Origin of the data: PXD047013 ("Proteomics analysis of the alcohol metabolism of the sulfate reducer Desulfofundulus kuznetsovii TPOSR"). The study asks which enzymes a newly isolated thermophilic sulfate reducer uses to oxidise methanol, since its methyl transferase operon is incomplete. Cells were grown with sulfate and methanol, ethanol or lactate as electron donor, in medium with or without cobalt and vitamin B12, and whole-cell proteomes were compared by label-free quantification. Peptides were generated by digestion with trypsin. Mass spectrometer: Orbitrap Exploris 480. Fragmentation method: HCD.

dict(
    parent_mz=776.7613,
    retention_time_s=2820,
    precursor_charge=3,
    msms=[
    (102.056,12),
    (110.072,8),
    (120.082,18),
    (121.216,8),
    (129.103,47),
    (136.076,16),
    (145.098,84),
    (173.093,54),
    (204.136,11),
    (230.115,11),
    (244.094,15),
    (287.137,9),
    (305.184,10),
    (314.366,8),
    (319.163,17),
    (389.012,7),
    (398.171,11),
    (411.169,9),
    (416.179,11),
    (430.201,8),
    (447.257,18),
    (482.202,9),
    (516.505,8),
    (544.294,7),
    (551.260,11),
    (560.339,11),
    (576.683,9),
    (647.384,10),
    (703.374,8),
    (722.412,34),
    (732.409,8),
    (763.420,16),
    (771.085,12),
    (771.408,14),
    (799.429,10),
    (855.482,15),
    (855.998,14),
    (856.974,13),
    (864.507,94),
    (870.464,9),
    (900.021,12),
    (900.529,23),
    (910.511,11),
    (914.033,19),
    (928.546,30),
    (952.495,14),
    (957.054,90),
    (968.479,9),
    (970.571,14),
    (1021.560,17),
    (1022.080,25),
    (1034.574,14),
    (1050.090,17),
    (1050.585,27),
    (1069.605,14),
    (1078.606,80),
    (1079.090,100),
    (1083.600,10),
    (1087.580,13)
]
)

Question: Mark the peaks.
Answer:
| m/z | ion |
|---|---|
| 204.136 | y2 +GK |
| 319.163 | y3 +D |
| 447.257 | y4 +K |
| 560.339 | y5 +I |
| 864.507 | y15^2 |
| 900.021 | y16^2 +A |
| 928.546 | y17^2 +G |
| 957.054 | y18^2 +G |
| 1021.560 | y19^2 +E |
| 1050.090 | y20^2 +G |
| 1078.606 | y21^2 +G |
| 173.093 | b2 +TA |
| 230.115 | b3 +G |
| 287.137 | b4 +G |
| 416.179 | b5 +E |
| 129.103 | y1-H2O |
| 855.998 | y15-NH3^2 |
| 1069.605 | y21-H2O^2 |
| 398.171 | b5-H2O |
| 145.098 | a2 |
| 771.085 | precursor-NH3^3 |
| 244.094 | internal GGE |
| 102.056 | immonium E |
| 120.082 | immonium F |
| 900.529 | y16^2 isotope |
| 1050.585 | y20^2 isotope |

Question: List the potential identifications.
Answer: {"TAGGEGGAPFIELIRDALIKDGK": "99%"}

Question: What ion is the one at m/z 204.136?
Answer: m/z 204.136 = y2; the last 2 residues (GK), charge 1+.

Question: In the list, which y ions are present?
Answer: y2, y3, y4, y5, y15, y16, y17, y18, y19, y20 and y21.

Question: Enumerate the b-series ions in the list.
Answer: b2, b3, b4 and b5.